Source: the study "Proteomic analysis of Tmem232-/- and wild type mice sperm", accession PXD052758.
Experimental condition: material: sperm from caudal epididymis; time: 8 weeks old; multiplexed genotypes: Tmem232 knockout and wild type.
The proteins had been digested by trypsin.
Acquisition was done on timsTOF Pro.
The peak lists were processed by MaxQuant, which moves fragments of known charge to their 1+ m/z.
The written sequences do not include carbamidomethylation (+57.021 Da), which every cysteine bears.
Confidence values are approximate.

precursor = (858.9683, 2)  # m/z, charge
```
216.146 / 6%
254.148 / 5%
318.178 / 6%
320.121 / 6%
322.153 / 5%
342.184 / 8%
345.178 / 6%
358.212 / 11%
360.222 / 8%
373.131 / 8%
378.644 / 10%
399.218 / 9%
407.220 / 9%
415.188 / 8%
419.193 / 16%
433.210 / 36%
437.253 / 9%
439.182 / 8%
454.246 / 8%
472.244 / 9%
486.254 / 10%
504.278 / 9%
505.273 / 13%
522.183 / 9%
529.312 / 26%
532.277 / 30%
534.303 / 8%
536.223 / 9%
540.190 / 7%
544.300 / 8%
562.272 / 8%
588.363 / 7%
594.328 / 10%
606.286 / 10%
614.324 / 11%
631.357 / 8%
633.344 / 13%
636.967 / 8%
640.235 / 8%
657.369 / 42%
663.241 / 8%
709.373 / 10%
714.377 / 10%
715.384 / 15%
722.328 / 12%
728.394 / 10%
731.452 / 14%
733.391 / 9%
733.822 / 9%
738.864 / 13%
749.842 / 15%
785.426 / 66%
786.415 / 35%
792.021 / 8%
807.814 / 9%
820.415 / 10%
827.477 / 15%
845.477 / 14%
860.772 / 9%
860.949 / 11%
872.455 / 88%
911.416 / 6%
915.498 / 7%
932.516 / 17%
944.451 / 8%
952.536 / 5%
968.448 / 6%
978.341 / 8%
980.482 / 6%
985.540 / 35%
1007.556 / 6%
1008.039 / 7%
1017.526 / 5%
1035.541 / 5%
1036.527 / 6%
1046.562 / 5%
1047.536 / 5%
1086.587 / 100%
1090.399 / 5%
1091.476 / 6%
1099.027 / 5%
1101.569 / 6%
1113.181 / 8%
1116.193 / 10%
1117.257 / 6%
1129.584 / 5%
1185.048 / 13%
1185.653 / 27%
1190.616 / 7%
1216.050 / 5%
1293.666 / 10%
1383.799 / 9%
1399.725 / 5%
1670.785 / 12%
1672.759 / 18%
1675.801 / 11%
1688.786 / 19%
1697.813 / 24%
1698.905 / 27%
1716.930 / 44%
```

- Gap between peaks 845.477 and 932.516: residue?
  Spacing 87.039 -> serine (S), residue mass 87.032.

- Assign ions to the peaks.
  318.178 is b3+, 320.121 is internal GFD, 358.212 is y3-NH3+, 419.193 is internal GFDV, 433.210 is b4+, 504.278 is a5+, 529.312 is y5+, 532.277 is b5+, 631.357 is b6+, 657.369 is y6+, 714.377 is b7-H2O+, 728.394 is y7+, 785.426 is y8+, 827.477 is b8-H2O+, 845.477 is b8+, 872.455 is y9+, 932.516 is b9+, 985.540 is y10+, 1086.587 is y11+, 1185.653 is y12+, 1716.930 is prec+

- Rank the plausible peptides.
  IGFDVVTLSGAQGPLSR (very high)

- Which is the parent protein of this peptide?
  Cancer-related nucleoside-triphosphatase homolog (Ntpcr, Q9CQA9), residues 48 to 64.